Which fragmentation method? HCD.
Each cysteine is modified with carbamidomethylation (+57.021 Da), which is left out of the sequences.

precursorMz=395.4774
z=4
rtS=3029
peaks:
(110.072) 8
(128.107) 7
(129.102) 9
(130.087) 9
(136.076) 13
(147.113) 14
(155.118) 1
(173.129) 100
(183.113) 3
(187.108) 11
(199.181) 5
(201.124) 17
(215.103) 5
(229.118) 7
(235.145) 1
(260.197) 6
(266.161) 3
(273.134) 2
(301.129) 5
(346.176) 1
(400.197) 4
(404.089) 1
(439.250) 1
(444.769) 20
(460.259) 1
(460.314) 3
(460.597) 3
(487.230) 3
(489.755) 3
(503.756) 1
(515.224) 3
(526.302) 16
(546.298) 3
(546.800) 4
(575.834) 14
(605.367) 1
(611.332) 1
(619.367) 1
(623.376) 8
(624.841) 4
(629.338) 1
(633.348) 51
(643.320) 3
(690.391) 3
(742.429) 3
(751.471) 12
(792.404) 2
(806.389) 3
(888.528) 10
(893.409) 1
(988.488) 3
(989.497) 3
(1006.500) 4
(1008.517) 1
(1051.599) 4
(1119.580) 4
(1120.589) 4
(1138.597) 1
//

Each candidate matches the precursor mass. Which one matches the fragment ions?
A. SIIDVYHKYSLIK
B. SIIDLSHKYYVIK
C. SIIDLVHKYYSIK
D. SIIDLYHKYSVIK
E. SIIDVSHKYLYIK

Candidate A, SIIDVYHKYSLIK.

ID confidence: 99%
Fragment assignments: 110.07 = Imm-H | 129.10 = y1-H2O | 130.09 = y1-NH3 | 136.08 = Imm-Y | 147.11 = y1 | 173.13 = a2 | 183.11 = b2-H2O | 187.11 = internal DV-CO | 201.12 = b2 | 215.10 = internal DV | 229.12 = internal ID | 260.20 = y2 | 266.16 = internal HK | 273.13 = internal YH-CO | 301.13 = internal YH | 400.20 = internal VYH | 444.77 = y7(2+) | 460.26 = y11(3+) | 460.31 = y4 | 515.22 = internal DVYH | 526.30 = y8(2+) | 575.83 = y9(2+) | 605.37 = y5-H2O | 623.38 = y5 | 624.84 = y10-NH3(2+) | 633.35 = y10(2+) | 751.47 = y6 | 888.53 = y7 | 1051.60 = y8 | 1119.58 = b9 | 1120.59 = b9 iso1